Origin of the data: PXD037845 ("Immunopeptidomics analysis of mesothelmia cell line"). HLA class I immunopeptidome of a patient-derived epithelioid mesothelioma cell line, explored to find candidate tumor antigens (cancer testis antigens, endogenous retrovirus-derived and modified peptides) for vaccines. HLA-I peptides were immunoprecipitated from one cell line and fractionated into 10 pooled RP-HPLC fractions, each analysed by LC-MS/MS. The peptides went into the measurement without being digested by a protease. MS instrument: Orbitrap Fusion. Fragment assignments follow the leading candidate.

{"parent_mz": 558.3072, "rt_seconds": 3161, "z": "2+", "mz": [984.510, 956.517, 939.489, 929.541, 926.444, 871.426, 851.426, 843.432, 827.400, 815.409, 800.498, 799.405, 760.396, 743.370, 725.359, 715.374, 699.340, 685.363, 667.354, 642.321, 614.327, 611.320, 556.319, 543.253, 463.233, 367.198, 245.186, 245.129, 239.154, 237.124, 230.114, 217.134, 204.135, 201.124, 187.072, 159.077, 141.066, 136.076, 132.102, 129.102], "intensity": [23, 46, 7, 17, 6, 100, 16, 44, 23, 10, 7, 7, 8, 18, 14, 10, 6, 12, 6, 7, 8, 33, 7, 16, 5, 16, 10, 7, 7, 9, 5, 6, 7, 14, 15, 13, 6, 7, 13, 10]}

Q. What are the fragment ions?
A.
132.102  y1
245.186  y2
800.498  y7
929.541  y8
187.072  b2
543.253  b5
642.321  b6
743.370  b7
871.426  b8
984.510  b9
725.359  b7-18
159.077  a2
614.327  a6
715.374  a7
843.432  a8
956.517  a9
201.124  VT internal
230.114  TQ internal

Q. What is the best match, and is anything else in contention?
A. GEEARVTQLI, probability 99%

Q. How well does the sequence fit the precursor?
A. Calculated m/z: 558.3064; error: +1.4 ppm.

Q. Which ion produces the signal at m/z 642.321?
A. The ion observed at m/z 642.321 is b6. It represents the first 6 residues (GEEARV), charge 1+.